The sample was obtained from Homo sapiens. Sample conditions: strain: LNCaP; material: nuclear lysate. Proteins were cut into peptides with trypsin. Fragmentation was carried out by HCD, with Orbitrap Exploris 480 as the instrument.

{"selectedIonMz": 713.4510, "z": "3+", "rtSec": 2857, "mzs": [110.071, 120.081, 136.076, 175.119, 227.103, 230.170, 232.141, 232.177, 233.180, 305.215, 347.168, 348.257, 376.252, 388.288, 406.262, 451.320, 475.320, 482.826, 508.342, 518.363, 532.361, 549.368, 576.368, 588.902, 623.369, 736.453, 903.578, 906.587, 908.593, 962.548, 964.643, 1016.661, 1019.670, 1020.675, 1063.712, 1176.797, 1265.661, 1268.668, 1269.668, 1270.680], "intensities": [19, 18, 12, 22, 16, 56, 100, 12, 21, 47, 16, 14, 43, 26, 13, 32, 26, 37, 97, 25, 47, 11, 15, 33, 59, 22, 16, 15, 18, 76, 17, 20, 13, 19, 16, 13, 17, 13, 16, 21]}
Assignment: [+304.2071]-AVGK[+304.2071]VIPELN[+0.9840]GK[+304.2071] [confident, 99%]
Mods: a TMTpro tag on the N-terminus, a TMTpro tag on K4, deamidation on N10 and a TMTpro tag on K12
Elemental formula: C79[13C]21H171N17[15N]6O26
Calculated mass: 2137.3292 Da
Error: +0.9 ppm
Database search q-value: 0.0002
What each peak is: 451.320 (y_1), 508.342 (y_2), 623.369 (y_3), 736.453 (y_4), 962.548 (y_6), 376.252 (b_1), 475.320 (b_2), 964.643 (b_4), 482.826 (b_4(2+)), 1063.712 (b_5), 532.361 (b_5(2+)), 1176.797 (b_6), 588.902 (b_6(2+)), 348.257 (a_1), 227.103 (int(PE)), 305.215 (cleaved tag)